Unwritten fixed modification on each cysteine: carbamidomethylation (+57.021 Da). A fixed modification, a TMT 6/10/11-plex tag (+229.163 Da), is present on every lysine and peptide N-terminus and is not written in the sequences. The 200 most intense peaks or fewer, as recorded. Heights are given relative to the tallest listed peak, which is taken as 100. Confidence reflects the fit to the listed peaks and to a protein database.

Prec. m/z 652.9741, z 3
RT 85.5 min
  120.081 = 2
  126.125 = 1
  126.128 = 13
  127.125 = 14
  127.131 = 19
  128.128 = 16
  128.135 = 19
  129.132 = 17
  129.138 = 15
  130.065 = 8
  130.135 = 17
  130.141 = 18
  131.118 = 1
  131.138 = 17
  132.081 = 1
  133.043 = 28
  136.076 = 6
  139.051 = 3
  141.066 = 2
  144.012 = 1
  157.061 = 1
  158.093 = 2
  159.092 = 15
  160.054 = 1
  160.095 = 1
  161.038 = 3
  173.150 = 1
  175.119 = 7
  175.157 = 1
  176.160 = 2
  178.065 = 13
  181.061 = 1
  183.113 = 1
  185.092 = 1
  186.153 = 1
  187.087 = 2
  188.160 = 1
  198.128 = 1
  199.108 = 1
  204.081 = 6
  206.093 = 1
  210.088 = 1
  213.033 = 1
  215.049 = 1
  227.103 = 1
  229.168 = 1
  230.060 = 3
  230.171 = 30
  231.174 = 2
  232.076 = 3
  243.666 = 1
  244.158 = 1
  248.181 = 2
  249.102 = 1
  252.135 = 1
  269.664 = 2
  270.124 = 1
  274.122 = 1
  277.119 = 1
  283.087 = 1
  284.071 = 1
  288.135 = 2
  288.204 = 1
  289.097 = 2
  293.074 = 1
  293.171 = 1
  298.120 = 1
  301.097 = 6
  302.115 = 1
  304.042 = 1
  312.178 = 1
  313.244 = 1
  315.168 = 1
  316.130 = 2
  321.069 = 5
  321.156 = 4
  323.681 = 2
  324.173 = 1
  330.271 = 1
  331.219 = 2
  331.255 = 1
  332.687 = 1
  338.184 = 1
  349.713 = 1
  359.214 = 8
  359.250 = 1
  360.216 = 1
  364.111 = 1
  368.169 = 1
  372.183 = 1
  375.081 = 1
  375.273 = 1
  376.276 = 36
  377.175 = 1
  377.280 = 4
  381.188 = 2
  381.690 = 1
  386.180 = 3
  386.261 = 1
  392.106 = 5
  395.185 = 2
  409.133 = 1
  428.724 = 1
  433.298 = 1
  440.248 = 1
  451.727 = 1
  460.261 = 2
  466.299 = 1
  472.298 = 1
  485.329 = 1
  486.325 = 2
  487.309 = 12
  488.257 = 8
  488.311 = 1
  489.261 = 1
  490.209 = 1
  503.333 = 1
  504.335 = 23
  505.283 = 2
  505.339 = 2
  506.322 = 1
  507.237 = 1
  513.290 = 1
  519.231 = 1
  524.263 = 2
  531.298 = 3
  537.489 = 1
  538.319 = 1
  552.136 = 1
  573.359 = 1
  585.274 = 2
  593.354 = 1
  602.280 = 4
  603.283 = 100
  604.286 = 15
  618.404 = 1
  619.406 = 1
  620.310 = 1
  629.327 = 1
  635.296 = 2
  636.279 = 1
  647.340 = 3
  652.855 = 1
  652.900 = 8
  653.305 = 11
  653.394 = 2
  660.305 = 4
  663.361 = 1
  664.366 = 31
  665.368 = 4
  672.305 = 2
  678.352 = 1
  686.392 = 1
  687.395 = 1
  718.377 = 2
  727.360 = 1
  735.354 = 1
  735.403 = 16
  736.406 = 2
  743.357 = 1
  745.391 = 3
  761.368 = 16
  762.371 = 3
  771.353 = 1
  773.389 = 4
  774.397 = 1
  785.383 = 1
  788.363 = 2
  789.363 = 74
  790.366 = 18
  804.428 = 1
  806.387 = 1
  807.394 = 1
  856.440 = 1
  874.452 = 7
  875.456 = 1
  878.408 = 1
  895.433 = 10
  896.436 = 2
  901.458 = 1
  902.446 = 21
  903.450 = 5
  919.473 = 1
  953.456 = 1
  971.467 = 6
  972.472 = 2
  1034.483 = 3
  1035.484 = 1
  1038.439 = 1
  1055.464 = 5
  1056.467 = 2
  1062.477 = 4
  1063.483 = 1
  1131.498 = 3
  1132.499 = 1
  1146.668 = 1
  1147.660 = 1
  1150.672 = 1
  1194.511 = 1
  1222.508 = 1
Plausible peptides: {"EEDWICCACQK": 0.99}
Mods: only the fixed ones
Formula: C76[13C]8H131N19[15N]2O26S3
Error: +3.0 ppm
Matched intensity: 77%
Backbone bonds with an ion: 10 of 10
Source protein: Myelin-associated oligodendrocyte basic protein (Mobp, Q9D2P8)
Location: 57-67
Precursor neutral mass: 1955.900 Da
Fragment ions:
y1: 376.28
y2: 504.34
y3: 664.37
y3(2+): 332.69
y4: 735.40
y5: 895.43
y6: 1055.46
b1: 359.21
b2: 488.26
b3: 603.28
b4: 789.36
b5: 902.45
b6: 1062.48
b7: 1222.51
y1-NH3: 359.25
y2-H2O: 486.33
y2-NH3: 487.31
y2-NH3(2+): 244.16
y3-NH3: 647.34
y3-NH3(2+): 324.17
y4-NH3: 718.38
y5-NH3: 878.41
y6-NH3: 1038.44
b3-H2O: 585.27
b4-H2O: 771.35
a1: 331.22
a2: 460.26
a4: 761.37
a5: 874.45
a6: 1034.48
a7: 1194.51
int. CA-CO: 204.08
int. CA: 232.08
int. IC: 274.12
int. CQ: 289.10
int. CC-CO: 293.07
int. DW: 302.12
int. CC: 321.07
int. CCA: 392.11
int. CCAC: 552.14
imm C(cam): 133.04
imm W: 159.09
intact tag: 230.17
tag reporter: 126.13
tag reporter: 126.13
tag reporter: 127.13
tag reporter: 127.13
tag reporter: 128.13
tag reporter: 128.14
tag reporter: 129.13
tag reporter: 129.14
tag reporter: 130.14
tag reporter: 130.14
tag reporter: 131.14
imm W+i: 160.10
intact tag+i: 231.17
b1+i: 360.22
y1+i: 377.28
y2-NH3+i: 488.31
b2+i: 489.26
y2+i: 505.34
b3+i: 604.29
y3+i: 665.37
y4+i: 736.41
a4+i: 762.37
b4+i: 790.37
a5+i: 875.46
y5+i: 896.44
b5+i: 903.45
a6+i: 1035.48
y6+i: 1056.47
b6+i: 1063.48

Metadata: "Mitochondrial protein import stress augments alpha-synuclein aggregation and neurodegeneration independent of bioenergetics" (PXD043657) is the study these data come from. Sample source (organism): Mus musculus. Sample details: material: spinal cord, Triton X-100 insoluble fraction; extract: 0.5% Triton X-100 insoluble fraction. The enzyme used for digestion was trypsin. Mass spectrometer: Orbitrap Fusion Lumos.